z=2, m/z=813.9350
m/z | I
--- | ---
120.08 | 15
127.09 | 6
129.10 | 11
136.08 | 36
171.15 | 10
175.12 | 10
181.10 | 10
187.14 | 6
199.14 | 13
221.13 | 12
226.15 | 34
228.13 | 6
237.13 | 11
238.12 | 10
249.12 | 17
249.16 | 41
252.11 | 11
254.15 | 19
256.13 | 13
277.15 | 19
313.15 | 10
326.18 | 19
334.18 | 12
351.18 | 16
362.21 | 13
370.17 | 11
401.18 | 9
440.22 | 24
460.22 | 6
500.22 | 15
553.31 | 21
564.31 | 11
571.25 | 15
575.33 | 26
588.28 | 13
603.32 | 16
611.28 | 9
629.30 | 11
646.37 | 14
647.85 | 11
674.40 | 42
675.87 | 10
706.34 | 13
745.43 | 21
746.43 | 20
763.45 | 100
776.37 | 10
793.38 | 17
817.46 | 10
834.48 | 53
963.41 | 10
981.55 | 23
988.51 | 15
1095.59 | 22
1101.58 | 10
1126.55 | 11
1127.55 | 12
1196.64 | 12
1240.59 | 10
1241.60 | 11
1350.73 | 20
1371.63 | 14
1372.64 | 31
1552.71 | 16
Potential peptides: {"LYGPTNFAPIINHVA": 0.99}
Calculated mass: 1625.8566 Da
Precursor error: -0.7 ppm
Backbone bonds with an ion: 10 of 14
Annotation: 326.18 y(3), 440.22 y(4), 553.31 y(5), 763.45 y(7), 834.48 y(8), 981.55 y(9), 1095.59 y(10), 1196.64 y(11), 675.87 y(13)²⁺, 277.15 b(2), 334.18 b(3), 793.38 b(7), 817.46 y(8)-NH3, 629.30 b(6)-NH3, 249.16 a(2), 228.13 int(IN), 237.13 int(HV), 238.12 int(GPT-H2O), 252.11 int(NH), 256.13 int(GPT), 313.15 int(PTN), 351.18 int(NHV), 370.17 int(GPTN), 460.22 int(PTNF), 575.33 int(PIINH), 674.40 int(PIINHV), 120.08 Imm-F, 136.08 Imm-Y

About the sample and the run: The sample analysed here came from Homo sapiens. Recorded for this sample: run type: fraction series; strain: Hep3B; material: cells; health: hepatocellular carcinoma; method: Q Exactive, data-dependent LC-MS/MS; fraction: fraction 15. Acquired with HCD fragmentation.